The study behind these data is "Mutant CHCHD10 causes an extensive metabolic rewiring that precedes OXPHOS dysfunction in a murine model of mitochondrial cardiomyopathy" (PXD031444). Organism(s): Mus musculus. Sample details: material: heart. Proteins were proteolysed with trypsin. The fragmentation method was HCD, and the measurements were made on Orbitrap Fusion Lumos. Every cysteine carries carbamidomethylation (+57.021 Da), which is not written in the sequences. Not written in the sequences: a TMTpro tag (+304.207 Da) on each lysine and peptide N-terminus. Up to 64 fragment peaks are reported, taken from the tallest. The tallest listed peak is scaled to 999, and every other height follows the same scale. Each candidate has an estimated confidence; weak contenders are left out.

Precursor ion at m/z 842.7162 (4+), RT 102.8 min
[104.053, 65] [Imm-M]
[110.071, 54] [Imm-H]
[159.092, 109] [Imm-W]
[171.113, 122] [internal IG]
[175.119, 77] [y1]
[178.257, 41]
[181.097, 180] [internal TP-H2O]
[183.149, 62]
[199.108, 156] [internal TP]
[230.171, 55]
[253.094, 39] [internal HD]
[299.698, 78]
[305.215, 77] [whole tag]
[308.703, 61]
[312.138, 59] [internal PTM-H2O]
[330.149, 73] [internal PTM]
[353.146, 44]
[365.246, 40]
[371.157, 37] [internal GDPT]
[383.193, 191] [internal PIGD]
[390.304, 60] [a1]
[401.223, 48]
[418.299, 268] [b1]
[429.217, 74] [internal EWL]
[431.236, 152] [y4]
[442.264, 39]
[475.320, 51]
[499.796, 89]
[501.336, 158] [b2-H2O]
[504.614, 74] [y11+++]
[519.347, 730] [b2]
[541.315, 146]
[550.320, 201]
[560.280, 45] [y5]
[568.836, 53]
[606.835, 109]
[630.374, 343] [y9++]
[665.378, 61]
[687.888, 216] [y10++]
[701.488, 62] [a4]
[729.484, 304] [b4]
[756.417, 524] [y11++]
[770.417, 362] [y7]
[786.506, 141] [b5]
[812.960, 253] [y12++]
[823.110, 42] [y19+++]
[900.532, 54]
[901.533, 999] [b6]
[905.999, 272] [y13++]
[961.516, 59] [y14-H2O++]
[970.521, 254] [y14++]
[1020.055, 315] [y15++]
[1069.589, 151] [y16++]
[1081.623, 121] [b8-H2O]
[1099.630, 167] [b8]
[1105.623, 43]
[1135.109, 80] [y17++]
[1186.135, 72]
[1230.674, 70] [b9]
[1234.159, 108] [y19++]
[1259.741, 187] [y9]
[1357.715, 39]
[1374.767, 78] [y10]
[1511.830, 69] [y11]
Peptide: LTPIGDPTMVVEWLHDGKPLEAANR
Estimated confidence: near certain
Modifications: only the fixed ones
Molecular formula: C139[13C]14H245N35[15N]4O43S
Monoisotopic mass: 3366.8255 Da
Error: +3.0 ppm
Cleavages seen: 18 of 24
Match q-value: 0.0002
Protein: Titin (Ttn, A2ASS6)
Residues: 1732-1756
Observed mass: 3366.836 Da